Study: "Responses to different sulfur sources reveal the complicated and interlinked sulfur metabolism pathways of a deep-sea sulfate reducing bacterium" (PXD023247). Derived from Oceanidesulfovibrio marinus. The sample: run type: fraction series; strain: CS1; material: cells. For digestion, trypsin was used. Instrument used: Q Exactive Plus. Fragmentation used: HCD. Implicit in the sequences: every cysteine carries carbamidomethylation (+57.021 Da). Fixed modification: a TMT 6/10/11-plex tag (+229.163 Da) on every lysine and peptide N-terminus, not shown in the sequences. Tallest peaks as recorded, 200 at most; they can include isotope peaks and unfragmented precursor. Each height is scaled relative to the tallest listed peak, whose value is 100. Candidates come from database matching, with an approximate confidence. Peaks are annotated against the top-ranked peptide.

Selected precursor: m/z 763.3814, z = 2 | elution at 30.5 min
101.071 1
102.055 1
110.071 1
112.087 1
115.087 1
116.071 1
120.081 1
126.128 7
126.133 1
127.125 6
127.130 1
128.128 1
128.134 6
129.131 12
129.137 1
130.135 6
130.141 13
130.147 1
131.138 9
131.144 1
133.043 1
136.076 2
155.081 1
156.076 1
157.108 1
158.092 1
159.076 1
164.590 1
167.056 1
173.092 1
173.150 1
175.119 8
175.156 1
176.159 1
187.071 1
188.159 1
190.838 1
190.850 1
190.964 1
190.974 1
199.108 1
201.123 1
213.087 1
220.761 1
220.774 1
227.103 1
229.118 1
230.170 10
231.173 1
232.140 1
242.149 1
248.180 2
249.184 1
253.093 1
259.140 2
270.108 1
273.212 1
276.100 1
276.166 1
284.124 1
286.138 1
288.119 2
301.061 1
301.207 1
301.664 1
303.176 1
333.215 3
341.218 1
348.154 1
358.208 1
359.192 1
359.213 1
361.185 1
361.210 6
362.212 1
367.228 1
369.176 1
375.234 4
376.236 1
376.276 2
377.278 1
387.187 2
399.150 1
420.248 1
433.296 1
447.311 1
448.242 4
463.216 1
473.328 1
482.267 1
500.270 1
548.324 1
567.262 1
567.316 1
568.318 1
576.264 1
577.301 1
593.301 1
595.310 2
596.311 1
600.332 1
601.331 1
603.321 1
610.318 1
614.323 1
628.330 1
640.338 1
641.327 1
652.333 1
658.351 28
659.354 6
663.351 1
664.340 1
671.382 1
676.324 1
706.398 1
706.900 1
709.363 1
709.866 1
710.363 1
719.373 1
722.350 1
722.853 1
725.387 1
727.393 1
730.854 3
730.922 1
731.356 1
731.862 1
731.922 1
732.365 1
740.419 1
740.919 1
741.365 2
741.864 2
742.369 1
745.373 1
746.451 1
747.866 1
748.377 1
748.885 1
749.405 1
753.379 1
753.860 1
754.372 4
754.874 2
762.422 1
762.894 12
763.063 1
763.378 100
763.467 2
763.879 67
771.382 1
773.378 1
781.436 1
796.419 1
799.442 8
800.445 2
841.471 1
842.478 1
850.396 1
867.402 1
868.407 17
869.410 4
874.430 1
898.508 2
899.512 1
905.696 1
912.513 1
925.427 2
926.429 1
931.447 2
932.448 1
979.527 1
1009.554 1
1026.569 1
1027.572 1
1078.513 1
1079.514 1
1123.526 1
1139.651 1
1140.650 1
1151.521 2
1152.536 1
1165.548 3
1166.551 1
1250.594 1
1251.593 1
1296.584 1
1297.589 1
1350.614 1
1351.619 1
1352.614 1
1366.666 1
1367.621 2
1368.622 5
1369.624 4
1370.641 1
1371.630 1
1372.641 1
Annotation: 102.055 = immonium E, 112.087 = immonium R-NH3, 120.081 = immonium F, 126.128 = tag reporter, 126.133 = tag reporter, 127.125 = tag reporter, 127.130 = tag reporter, 128.128 = tag reporter, 128.134 = tag reporter, 129.131 = tag reporter, 129.137 = tag reporter, 130.135 = tag reporter, 130.141 = tag reporter, 130.147 = tag reporter, 131.138 = tag reporter, 131.144 = tag reporter, 155.081 = int GP, 157.108 = y1-H2O, 158.092 = y1-NH3, 159.076 = int GT, 175.119 = y1, 199.108 = int PE-CO, 201.123 = int VT, 227.103 = int PE, 229.118 = int EV, 230.170 = tag ion, 231.173 = tag ion isotope, 259.140 = y2-NH3, 270.108 = int DGP, 276.166 = y2, 284.124 = int GPE, 333.215 = a1, 358.208 = y3-NH3, 361.210 = b1, 362.212 = b1 isotope, 375.234 = y3, 376.236 = y3 isotope, 399.150 = int DGPE, 420.248 = a2, 448.242 = b2, 567.316 = a3, 568.318 = a3 isotope, 577.301 = b3-H2O, 595.310 = b3, 596.311 = b3 isotope, 601.331 = y5, 640.338 = y6-H2O, 641.327 = y6-NH3, 652.333 = b4, 658.351 = y6, 659.354 = y6 isotope, 725.387 = a5, 753.379 = b5, 754.372 = precursor-H2O(2+), 754.874 = precursor-H2O(2+) isotope, 763.378 = precursor(2+), 763.879 = precursor(2+) isotope, 773.378 = y7, 850.396 = b6-H2O, 868.407 = b6, 869.410 = b6 isotope, 874.430 = y8, 925.427 = b7, 926.429 = b7 isotope, 931.447 = y9, 932.448 = y9 isotope, 1078.513 = y10, 1079.514 = y10 isotope, 1123.526 = a9, 1151.521 = b9, 1165.548 = y11, 1166.551 = y11 isotope, 1250.594 = b10, 1251.593 = b10 isotope
Suggested sequence: MSFGTDGPEVTR (confidence 99%)
Molecular formula: C62[13C]4H105N16[15N]O22S
Calculated mass: 1524.7445 Da
Precursor mass error: +2.4 ppm
Bond coverage: 10 of 11
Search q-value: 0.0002